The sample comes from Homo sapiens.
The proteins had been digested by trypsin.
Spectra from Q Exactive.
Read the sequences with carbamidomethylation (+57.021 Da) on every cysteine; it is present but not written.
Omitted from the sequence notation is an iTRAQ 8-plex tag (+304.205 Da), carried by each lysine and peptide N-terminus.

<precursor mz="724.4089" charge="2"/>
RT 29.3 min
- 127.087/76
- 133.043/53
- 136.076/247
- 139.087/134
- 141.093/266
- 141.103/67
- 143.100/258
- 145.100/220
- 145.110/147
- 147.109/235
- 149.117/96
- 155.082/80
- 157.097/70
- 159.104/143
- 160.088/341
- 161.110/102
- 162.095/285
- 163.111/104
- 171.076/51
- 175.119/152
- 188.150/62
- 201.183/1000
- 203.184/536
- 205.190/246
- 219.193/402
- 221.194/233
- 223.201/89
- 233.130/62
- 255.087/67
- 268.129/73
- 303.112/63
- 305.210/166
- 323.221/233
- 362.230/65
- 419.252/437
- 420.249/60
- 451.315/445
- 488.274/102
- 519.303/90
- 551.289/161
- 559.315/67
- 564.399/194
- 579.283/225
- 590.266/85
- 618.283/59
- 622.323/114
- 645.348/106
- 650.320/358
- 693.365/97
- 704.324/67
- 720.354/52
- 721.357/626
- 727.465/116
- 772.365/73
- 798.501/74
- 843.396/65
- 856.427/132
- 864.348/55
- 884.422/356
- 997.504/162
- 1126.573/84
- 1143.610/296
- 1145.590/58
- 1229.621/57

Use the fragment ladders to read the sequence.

Converting the precursor at m/z 724.4089 (2+) to neutral mass gives 1446.803 Da.

The y-ion series, read from the C-terminus, with a start of 19.018 (water plus a proton):
y1 451.315: +432.297 = K(+304.21)
y2 564.399: +113.084 = L/I
y3 727.465: +163.066 = Y
y4 798.501: +71.036 = A
The gap from the last y ion to the whole peptide (MH+) is 649.31, which corresponds to a gap, left open

The b series is read from the N-terminus and starts from a proton (1.007):
b1 419.252: +418.245 = N with the terminal +304.21
b2 579.283: +160.031 = C(+57.02)
b3 650.320: +71.037 = A
b4 721.357: +71.037 = A
b5 884.422: +163.065 = Y
b6 997.504: +113.082 = L/I
How far from the last b ion to MH+ minus water? 432.30 = K(+304.21)

Record: peptide NCAAYLK, matched; mass 1446.811 Da, calculated. These steps cannot tell L from I.

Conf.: firm, 99%
Peak identities: 133.043 is Imm-C(cam) | 136.076 is Imm-Y | 303.112 is CAA internal | 305.210 is intact tag | 419.252 is b1 | 451.315 is y1 | 551.289 is a2 | 564.399 is y2 | 579.283 is b2 | 622.323 is a3 | 650.320 is b3 | 693.365 is a4 | 704.324 is b4-NH3 | 721.357 is b4 | 727.465 is y3 | 798.501 is y4 | 856.427 is a5 | 884.422 is b5 | 997.504 is b6